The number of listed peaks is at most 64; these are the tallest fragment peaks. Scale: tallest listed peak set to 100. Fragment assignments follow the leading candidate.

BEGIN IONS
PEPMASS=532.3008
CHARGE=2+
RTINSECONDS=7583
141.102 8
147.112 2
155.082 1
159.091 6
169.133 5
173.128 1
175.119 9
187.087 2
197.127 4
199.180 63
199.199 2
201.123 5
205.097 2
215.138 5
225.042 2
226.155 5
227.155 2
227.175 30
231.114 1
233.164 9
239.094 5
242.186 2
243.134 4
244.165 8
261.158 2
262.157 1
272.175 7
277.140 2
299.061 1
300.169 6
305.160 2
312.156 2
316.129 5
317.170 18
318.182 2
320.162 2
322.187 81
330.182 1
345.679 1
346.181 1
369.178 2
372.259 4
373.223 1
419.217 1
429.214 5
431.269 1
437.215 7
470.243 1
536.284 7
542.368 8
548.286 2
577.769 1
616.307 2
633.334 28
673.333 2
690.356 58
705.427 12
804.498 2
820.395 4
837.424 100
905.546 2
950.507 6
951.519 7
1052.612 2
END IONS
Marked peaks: y1+ (175.119) | y2+ (322.187) | y3+ (437.215) | y4+ (536.284) | y5+ (633.334) | y5++ (317.170) | y6+ (690.356) | y6++ (345.679) | y7+ (837.424) | y7++ (419.217) | y8+ (950.507) | b2+ (227.175) | b4+ (431.269) | y2-NH3+ (305.160) | y5-NH3+ (616.307) | y6-NH3+ (673.333) | y7-NH3+ (820.395) | a2+ (199.180) | int GP (155.082) | int PV-CO (169.133) | int PV (197.127) | int FG (205.097) | int LF-CO (233.164) | int LF (261.158) | int PVD (312.156) | int LFG (318.182) | int GPVD (369.178) | y8+ isotope (951.519)
Match: LLFGPVDFR (confident)
Molecular formula: C52H78N12O12
Precursor error: +0.8 ppm
Matched intensity: 78%
Bond coverage: 8 of 8
Species: Bdellovibrio bacteriovorus
Order not fixed by the main ion series: none
Likely also present: LWELFTVYGIKPK (3+, m/z 531.97): y1+ (147.112) | y2+ (244.165) | b2+ (300.169) | y3+ (372.259) | b3+ (429.214) | y5+ (542.368) | y6+ (705.427) | y7+ (804.498) | y8+ (905.546) | y9+ (1052.612)

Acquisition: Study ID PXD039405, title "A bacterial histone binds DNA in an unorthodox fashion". Experimental condition: organism: Bdellovibrio bacteriovorus; material: cells; extract: whole cell extract; method: Q Exactive, HCD, 120 min gradient. Protease for the digest: trypsin. Fragmentation by HCD.